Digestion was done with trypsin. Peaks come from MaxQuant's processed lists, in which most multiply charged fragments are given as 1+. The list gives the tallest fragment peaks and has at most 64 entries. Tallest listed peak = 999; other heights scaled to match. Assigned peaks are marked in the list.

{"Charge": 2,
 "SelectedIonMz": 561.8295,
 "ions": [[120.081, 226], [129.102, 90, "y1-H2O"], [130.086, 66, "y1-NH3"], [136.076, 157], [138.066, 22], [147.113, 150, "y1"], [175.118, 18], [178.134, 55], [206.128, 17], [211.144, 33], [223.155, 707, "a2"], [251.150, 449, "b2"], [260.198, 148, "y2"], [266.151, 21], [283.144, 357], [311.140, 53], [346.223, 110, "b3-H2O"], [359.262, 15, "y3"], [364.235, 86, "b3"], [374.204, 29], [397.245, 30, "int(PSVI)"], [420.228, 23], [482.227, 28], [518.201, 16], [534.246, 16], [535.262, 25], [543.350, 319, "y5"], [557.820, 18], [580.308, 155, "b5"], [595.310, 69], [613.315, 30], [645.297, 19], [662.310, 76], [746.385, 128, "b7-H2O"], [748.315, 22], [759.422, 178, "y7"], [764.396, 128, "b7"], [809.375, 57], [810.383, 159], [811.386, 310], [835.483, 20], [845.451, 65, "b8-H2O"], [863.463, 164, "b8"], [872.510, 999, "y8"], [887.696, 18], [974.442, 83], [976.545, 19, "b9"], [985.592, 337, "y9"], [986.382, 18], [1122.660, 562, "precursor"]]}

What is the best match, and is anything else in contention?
{"HILSEPSVIK": 0.99}

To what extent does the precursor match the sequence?
Using the theoretical m/z of 561.8295, one obtains an error of 0.0 ppm.

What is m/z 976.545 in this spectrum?
The ion b9 accounts for m/z 976.545: the first 9 residues (HILSEPSVI), charge 1+.

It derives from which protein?
type I protein arginine methyltransferase (LOC113493160, A0A7E5VEU9, Trichoplusia ni), residues 402 to 411.